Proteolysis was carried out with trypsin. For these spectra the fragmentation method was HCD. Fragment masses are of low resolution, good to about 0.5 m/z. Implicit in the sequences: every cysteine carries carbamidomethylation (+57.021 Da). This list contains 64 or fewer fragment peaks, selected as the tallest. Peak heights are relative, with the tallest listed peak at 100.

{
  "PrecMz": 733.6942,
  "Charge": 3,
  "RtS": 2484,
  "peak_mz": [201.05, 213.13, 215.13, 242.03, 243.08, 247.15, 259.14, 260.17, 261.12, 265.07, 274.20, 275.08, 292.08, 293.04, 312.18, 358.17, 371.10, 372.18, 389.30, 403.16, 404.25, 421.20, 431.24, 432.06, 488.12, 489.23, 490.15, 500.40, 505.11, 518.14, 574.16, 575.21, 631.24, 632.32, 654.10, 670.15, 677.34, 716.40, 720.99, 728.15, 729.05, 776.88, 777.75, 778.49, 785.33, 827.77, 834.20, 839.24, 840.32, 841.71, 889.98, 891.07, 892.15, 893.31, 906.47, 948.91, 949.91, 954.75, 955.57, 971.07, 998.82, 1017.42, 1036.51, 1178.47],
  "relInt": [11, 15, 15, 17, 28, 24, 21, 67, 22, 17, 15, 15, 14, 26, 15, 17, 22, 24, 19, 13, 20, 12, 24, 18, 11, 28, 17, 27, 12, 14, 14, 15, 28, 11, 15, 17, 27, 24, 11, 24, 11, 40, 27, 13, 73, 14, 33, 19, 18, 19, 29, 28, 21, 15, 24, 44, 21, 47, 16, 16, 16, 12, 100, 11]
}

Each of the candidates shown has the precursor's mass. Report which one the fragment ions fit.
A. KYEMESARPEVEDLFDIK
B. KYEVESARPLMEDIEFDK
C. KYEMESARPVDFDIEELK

The answer is C. Counting the matched b and y ions gives 8 for A, 7 for B and 15 for C.

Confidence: 99%
Ion assignments: y2 at 260.17; b2-18 at 274.20; b2 at 292.08; y3-17 at 372.18; y3 at 389.30; b3-18 at 403.16; b3-17 at 404.25; b3 at 421.20; y4 at 518.14; y5 at 631.24; y5+i at 632.32; b11^2 at 654.10; y12^2 at 716.40; b13^2 at 785.33; b7 at 839.24; b14^2 at 841.71; y15^2 at 889.98; y16^2 at 954.75